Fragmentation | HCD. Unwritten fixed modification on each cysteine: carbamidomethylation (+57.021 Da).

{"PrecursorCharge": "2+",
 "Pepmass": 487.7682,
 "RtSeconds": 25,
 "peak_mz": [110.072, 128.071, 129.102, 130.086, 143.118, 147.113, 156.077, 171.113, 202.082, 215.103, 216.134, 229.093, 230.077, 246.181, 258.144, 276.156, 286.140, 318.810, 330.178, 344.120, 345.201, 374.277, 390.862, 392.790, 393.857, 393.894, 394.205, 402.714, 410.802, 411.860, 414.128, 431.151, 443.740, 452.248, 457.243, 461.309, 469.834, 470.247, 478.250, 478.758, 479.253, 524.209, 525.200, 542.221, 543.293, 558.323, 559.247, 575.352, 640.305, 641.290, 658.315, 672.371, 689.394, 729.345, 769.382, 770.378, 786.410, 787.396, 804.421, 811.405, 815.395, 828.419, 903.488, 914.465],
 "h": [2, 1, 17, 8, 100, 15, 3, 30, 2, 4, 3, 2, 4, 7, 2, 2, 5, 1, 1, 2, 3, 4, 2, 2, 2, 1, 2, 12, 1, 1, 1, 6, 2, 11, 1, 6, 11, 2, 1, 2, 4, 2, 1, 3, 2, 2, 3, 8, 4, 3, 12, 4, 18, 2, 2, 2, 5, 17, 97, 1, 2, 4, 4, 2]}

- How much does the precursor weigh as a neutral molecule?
  It comes to 973.522 Da, via (m/z − 1.00728) × 2.

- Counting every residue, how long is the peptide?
  9 residues.

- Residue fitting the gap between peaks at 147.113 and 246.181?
  The residue mass of valine (V) is 99.068, which matches the gap of 99.068.

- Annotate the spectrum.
  y1 = 147.113, y2 = 246.181, y3 = 374.277, y4 = 461.309, y5 = 575.352, y6 = 689.394, y6++ = 345.201, y7 = 804.421, y7++ = 402.714, y8 = 903.488, y8++ = 452.248, b2 = 171.113, b3 = 286.140, b8 = 828.419, y1-H2O = 129.102, y1-NH3 = 130.086, y5-NH3 = 558.323, y6-NH3 = 672.371, y7-H2O = 786.410, y7-NH3 = 787.396, y7-NH3++ = 394.205, y8-NH3++ = 443.740, a2 = 143.118, a3 = 258.144, p-H2O++ = 478.758, p-NH3++ = 479.253, internal NS = 202.082, internal VD = 215.103, internal SK = 216.134, internal NN = 229.093, internal DN = 230.077, internal NSK = 330.178, internal DNN = 344.120, internal DNNS = 431.151

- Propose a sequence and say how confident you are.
  AVDNNSKVK, probability 0.99

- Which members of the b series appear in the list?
  b2, b3 and b8.

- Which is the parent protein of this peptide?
  Anamorsin (CIAPIN1, Q6FI81), residues 102 to 110.

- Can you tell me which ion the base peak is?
  m/z 143.118 is a2: the first 2 residues (AV), charge 1+, minus CO.

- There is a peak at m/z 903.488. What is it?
  The peak at m/z 903.488 belongs to y8, i.e. the last 8 residues (VDNNSKVK), charge 1+.